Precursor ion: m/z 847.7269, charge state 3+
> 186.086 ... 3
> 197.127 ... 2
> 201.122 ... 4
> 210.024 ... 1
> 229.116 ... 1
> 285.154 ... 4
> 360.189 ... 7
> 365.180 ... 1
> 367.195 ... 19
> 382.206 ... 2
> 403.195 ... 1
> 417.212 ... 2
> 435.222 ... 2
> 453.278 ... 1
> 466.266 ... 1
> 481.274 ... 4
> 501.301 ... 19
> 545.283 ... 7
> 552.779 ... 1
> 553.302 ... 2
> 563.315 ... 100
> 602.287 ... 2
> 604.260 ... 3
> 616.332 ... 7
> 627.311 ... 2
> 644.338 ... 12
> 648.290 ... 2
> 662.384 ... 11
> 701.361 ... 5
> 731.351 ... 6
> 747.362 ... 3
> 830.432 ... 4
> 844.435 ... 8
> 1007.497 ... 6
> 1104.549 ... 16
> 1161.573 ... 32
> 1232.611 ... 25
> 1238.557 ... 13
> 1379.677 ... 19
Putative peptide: DLNQETSQM(ox)VFAGPYLDDPKEK (confidence 0.90)
PTMs: oxidation on M9 | Elemental formula: C110H169N27O40S | Error: -6.0 ppm | Explained intensity: 41% | Backbone bonds with an ion: 10 of 21 | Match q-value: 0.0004 | Protein: C-22 sterol desaturase (PPAR00522_LOCUS12747, A0A7S0V0I1) | Neutral mass: 2540.159 Da
Marked peaks:
  1161.57 y10
  1232.61 y11
  501.30 y4
  1379.68 y12
  1104.55 y9
  844.44 y7
  616.33 y5
  1007.50 y8
  731.35 y6
  201.12 a2
  604.26 internal PYLDD
  552.78 y9^2
  229.12 b2

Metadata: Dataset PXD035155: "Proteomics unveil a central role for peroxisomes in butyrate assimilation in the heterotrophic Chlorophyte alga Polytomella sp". Species sampled: Polytomella sp. SAG 198.80. Sample details: strain: SAG 198.80; material: cells; medium: HAP medium with acetate (1 gC/L); time: exponential growth phase. Protease used: trypsin. The instrument was Q Exactive HF.